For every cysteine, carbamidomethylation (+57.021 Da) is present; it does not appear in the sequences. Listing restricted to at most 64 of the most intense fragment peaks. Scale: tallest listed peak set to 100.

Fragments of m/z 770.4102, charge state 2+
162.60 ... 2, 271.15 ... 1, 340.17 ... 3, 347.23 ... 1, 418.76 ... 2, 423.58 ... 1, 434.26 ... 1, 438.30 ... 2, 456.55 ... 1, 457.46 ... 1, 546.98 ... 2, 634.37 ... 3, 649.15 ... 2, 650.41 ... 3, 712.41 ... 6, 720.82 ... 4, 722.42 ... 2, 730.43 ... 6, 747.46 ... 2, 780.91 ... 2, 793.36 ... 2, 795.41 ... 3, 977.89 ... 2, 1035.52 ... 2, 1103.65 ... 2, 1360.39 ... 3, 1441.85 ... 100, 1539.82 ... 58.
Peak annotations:
* 347.23 = y3
* 434.26 = y4
* 634.37 = y6
* 747.46 = y7
* 271.15 = b2
* 793.36 = b6
* 730.43 = y7-NH3
* 340.17 = b3-H3PO4
* 1539.82 = prec
Peptide call: RNS(+79.97)LIEISLSSLK 0.90
Elemental formula: C63H115N18O24P; Calculated mass: 1538.8069 Da; Precursor mass error: -0.7 ppm; Cleavages seen: 5 of 12; Neutral mass: 1538.806 Da; Order not fixed by the main ion series: R1-N2, S3-E6, S8-L9, S11-K13

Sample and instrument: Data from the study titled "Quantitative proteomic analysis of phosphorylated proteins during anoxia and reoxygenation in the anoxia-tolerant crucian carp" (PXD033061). In terms of species, the sample is from Carassius carassius. Recorded for this sample: material: brain; extract: phosphopeptides (TiO2 enrichment). Proteolytic enzyme: trypsin. Which instrument? Q Exactive.